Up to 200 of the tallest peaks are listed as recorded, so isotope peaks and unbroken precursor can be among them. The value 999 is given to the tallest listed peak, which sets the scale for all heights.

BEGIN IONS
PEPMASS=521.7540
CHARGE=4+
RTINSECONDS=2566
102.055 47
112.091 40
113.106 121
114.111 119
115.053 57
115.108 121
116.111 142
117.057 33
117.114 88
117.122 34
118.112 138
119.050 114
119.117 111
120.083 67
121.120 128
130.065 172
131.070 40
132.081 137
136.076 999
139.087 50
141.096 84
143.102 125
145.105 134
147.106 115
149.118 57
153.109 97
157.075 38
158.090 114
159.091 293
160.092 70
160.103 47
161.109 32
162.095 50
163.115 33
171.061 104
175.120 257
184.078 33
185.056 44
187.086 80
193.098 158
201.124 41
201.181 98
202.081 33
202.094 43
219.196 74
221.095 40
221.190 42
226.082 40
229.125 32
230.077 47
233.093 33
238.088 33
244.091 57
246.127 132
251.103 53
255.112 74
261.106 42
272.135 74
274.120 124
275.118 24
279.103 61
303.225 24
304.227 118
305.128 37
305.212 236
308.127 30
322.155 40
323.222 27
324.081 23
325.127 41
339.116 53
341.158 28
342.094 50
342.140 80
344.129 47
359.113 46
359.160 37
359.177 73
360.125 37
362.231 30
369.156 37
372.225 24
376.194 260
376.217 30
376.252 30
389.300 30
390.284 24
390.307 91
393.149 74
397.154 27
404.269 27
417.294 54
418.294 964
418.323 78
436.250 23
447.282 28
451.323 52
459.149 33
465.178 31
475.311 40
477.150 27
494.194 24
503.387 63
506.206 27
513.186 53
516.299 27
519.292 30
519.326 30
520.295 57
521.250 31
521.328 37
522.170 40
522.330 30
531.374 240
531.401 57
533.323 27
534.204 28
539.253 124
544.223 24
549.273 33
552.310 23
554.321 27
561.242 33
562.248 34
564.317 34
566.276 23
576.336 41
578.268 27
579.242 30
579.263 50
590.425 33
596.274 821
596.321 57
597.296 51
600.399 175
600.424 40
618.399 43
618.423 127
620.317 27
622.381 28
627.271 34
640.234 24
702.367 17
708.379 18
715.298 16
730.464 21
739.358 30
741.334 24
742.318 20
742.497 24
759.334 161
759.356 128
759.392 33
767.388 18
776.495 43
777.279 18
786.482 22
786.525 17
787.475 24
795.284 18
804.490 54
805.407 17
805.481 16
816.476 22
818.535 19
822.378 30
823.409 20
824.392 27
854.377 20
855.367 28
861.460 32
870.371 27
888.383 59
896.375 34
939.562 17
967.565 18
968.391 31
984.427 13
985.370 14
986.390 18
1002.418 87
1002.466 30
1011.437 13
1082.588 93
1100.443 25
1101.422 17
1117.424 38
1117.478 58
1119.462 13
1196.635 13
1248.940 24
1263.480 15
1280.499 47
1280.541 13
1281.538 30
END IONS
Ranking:
  (itraq8)-LISWYDNEYGYSNR - almost certain, 99%
Elemental formula: C88[13C]7H134N23[15N]O29; Calculated monoisotopic mass: 2082.9954 Da; Precursor mass error: -4.1 ppm; Matched intensity: 52%; Backbone bonds with an ion: 12 of 13; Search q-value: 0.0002; Order not fixed by the main ion series: S12-N13
Labelled peaks:
ion	m/z
y1	175.12
y3	376.19
y4	539.25
y5	596.27
y6	759.33
y7	888.38
y8	1002.42
y10	1280.50
b1	418.29
b2	531.37
b3	618.42
b4	804.49
b5	967.57
b6	1082.59
b7	1196.64
y1-NH3	158.09
y2-NH3	272.14
y3-NH3	359.16
y5-H2O	578.27
y5-NH3	579.26
y6-H2O	741.33
y6-NH3	742.32
y7-H2O	870.37
y8-H2O	984.43
y10-NH3	1263.48
b3-H2O	600.40
b4-H2O	786.48
a1	390.31
a2	503.39
a3	590.43
a4	776.50
int SN	202.08
int NE-H2O	226.08
int DN	230.08
int YS-H2O	233.09
int NE	244.09
int YS	251.10
imm E	102.06
imm Y	136.08
imm W	159.09
whole tag	305.21
reporter	113.11
reporter	114.11
reporter	115.11
reporter	116.11
reporter	117.11
reporter	117.12
reporter	118.11
reporter	119.12
reporter	121.12

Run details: The origin of the sample is Mus musculus. The sample: material: cultured fibroblast cells; time: 24 h treatment; medium: DMEM with 10% fetal bovine serum; mixed in run: normal NIH-3T3 and Ras-transformed NIH-3T3 cells treated with vehicle (DMSO), geldanamycin, PU-H71 or pochoxime A. Cleavage enzyme: trypsin. Note that the instrument was TripleTOF 5600.